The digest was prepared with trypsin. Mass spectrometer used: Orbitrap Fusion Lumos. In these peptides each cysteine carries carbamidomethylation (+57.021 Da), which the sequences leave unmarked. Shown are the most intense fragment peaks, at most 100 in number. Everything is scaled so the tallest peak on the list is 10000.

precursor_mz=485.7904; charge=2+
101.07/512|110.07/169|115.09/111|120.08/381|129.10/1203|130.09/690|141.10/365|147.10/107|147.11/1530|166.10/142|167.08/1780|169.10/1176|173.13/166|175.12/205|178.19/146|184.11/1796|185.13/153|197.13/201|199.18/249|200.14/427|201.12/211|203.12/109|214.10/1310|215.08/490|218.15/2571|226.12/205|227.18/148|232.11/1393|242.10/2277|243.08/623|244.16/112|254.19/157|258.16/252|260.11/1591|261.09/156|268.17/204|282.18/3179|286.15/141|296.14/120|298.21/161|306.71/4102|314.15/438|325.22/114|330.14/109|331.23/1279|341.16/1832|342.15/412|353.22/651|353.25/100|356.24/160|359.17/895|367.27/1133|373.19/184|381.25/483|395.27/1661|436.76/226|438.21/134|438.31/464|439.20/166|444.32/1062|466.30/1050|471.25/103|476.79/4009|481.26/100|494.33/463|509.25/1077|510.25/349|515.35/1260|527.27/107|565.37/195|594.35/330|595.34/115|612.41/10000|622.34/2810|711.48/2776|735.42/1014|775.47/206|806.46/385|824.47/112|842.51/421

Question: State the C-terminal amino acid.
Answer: K = lysine.

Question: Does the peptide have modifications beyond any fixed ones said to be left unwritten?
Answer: Modifications to report: none.

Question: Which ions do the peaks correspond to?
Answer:
- 147.11: y1+
- 218.15: y2+
- 331.23: y3+
- 444.32: y4+
- 515.35: y5+
- 612.41: y6+
- 306.71: y6++
- 711.48: y7+
- 356.24: y7++
- 842.51: y8+
- 260.11: b2+
- 359.17: b3+
- 527.27: b5+
- 824.47: b8+
- 129.10: y1-H2O+
- 130.09: y1-NH3+
- 200.14: y2-H2O+
- 201.12: y2-NH3+
- 242.10: b2-H2O+
- 243.08: b2-NH3+
- 341.16: b3-H2O+
- 438.21: b4-H2O+
- 439.20: b4-NH3+
- 509.25: b5-H2O+
- 622.34: b6-H2O+
- 735.42: b7-H2O+
- 806.46: b8-H2O+
- 101.07: a1+
- 232.11: a2+
- 476.79: parent-H2O++
- 141.10: int PA-CO
- 169.10: int PA
- 185.13: int AL
- 197.13: int VP
- 199.18: int LI-CO
- 227.18: int LI
- 268.17: int VPA
- 282.18: int PAL
- 298.21: int ALI
- 381.25: int VPAL
- 395.27: int PALI
- 466.30: int PALIA

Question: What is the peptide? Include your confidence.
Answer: QMVPALIAK [almost certain]